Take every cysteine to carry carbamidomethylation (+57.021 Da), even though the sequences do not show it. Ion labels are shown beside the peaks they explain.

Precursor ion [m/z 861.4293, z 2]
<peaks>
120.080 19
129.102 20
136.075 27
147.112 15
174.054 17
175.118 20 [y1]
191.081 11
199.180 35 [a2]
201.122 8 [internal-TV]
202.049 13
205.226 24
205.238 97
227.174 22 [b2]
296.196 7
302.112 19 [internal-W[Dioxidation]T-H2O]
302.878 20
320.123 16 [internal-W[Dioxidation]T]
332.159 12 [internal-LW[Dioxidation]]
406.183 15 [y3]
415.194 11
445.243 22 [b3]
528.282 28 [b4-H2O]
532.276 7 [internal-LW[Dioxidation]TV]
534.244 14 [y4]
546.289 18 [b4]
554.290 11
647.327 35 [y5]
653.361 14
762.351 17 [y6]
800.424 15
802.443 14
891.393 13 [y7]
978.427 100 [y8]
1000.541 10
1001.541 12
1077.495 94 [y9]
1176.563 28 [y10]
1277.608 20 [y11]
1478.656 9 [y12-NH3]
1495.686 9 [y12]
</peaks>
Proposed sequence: LLW[Dioxidation]TVVSEDIQACR
Reliability: 90%
Modified residues: dioxidation on W3 | Formula: C74H120N20O25S | Mass error: -0.8 ppm | Bonds covered: 11 of 13 | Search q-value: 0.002 | Source protein: Titin (Ttn, A2ASS6) | Protein's organism: Mus musculus | Neutral mass: 1720.844 Da | Stretches of unproven order: A12-C13

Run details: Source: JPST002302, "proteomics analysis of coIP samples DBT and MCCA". The material is from Mus musculus. Proteolytic enzyme: trypsin. Precursors were fragmented using HCD; instrument: Q Exactive.